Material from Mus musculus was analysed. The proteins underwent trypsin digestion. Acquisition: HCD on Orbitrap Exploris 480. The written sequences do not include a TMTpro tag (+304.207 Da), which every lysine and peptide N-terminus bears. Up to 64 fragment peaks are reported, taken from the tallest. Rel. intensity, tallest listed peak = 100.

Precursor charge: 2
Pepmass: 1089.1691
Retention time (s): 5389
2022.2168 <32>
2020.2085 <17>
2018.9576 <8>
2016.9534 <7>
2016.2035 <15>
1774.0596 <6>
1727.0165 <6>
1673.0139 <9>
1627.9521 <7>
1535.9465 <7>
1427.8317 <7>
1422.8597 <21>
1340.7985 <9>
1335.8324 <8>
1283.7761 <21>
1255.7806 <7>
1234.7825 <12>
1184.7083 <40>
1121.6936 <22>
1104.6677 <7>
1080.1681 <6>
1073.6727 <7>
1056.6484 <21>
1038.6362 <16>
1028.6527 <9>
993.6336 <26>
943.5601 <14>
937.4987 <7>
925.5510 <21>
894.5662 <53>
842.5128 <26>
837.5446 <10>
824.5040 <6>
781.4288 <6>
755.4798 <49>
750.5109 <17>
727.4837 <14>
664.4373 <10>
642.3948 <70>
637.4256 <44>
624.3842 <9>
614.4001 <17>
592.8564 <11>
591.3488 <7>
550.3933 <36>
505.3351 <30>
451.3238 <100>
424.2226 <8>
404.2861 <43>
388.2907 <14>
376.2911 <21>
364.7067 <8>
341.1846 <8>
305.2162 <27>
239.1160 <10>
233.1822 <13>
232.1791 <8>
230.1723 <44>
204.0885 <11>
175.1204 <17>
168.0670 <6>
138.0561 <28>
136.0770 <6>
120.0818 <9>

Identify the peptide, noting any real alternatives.
VTHLSTLQVGSLSVK (near certain, 99%)

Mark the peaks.
- 451.3238: y1 +K
- 550.3933: y2 +V
- 637.4256: y3 +S
- 750.5109: y4 +L
- 837.5446: y5 +S
- 894.5662: y6 +G
- 993.6336: y7 +V
- 1121.6936: y8 +Q
- 1234.7825: y9 +L
- 1335.8324: y10 +T
- 1422.8597: y11 +S
- 1535.9465: y12 +L
- 1673.0139: y13 +H
- 1774.0596: y14 +T
- 404.2861: b1 +V
- 505.3351: b2 +T
- 642.3948: b3 +H
- 755.4798: b4 +L
- 842.5128: b5 +S
- 943.5601: b6 +T
- 1056.6484: b7 +L
- 1184.7083: b8 +Q
- 592.8564: b8++
- 1283.7761: b9 +V
- 1340.7985: b10 +G
- 1427.8317: b11 +S
- 1627.9521: b13 +LS
- 1727.0165: b14 +V
- 1104.6677: y8-NH3
- 624.3842: b3-H2O
- 824.5040: b5-H2O
- 925.5510: b6-H2O
- 1038.6362: b7-H2O
- 376.2911: a1
- 614.4001: a3
- 727.4837: a4
- 1028.6527: a7
- 1255.7806: a9
- 1080.1681: precursor-H2O++
- 239.1160: TH internal
- 305.2162: cleaved tag

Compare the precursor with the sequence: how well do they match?
m/z (calc) = 1089.1611; error = +7.3 ppm.